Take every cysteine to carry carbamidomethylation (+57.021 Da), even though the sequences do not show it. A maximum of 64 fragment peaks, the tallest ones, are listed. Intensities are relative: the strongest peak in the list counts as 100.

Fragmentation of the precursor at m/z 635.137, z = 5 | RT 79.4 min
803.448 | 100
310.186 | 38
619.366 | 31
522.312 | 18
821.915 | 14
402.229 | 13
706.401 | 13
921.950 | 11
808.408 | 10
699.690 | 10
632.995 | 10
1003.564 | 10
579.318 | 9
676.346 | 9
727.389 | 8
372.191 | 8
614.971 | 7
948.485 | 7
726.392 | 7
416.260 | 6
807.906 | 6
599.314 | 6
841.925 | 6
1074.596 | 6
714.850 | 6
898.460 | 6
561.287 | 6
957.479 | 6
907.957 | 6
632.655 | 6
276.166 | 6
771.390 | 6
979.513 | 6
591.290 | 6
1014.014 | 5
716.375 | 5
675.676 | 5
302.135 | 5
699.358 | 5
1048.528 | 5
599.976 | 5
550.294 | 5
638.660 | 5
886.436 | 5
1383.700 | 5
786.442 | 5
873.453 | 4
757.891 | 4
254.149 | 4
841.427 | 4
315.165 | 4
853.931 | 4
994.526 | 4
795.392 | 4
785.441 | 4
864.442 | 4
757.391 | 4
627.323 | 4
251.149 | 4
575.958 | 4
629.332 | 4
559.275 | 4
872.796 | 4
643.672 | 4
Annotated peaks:
251.149: int HL
302.135: int AET
310.186: y5²⁺
402.229: y7²⁺
522.312: y4
619.366: y5
706.401: y6
771.390: b8
785.441: y7-H2O
803.448: y7
1003.564: y9
1074.596: y10
Call: AAAETIDVDRVEALAHGAGHLASLPSPPHLR
Confidence: 60%
Next best: another sequence or form (prob. 40%)

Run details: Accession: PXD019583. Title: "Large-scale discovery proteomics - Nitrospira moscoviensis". Biological source: Nitrospira moscoviensis. Sample details: run type: fraction series; strain: M-1; genome: NZ_CP011801.1; material: cells; medium: NOB mineral salts medium with nitrite; setting: membrane bioreactor, steady state; extract: soluble protein fraction, high pH reversed-phase fractionated; fraction: high pH fraction 6. Cleavage enzyme: trypsin. The peptides were measured on Q Exactive.